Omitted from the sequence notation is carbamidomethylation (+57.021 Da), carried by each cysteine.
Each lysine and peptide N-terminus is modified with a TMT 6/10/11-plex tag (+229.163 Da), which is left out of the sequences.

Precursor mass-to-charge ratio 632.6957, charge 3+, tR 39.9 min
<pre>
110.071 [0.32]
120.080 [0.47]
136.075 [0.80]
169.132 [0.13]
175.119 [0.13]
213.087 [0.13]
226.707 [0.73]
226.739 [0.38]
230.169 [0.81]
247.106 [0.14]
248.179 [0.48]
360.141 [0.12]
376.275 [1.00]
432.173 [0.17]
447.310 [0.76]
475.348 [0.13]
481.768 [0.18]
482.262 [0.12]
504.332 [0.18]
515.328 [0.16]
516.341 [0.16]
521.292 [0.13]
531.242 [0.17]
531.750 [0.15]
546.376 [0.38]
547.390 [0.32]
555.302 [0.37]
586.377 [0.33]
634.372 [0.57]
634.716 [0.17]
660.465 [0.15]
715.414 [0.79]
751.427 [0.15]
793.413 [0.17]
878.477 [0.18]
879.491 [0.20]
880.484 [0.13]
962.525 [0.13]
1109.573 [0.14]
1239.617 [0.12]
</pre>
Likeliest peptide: ATLAEYTEELVAK
Conf.: 0.99
PTMs: only the fixed ones
Chemical formula: C80[13C]8H144N16[15N]2O27
Precursor mass error: -0.2 ppm
Matched intensity: 46%
Cleavages seen: 7 of 12
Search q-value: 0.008
Interpreted peaks: 376.275 (y1+), 230.169 (whole tag), 136.075 (imm(Y)), 715.414 (b5+), 447.310 (y2+), 546.376 (y3+), 586.377 (b4+), 879.491 (b6+ iso1), 878.477 (b6+), 515.328 (b3+), 880.484 (b6+ iso2), 360.141 (int(TEE))

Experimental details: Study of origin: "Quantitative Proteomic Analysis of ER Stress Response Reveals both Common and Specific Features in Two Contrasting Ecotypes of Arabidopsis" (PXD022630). The origin of the sample is Arabidopsis thaliana. The sample: material: whole seedlings. Proteins were cut into peptides with trypsin. Fragment spectra were generated by HCD and measured on Q Exactive.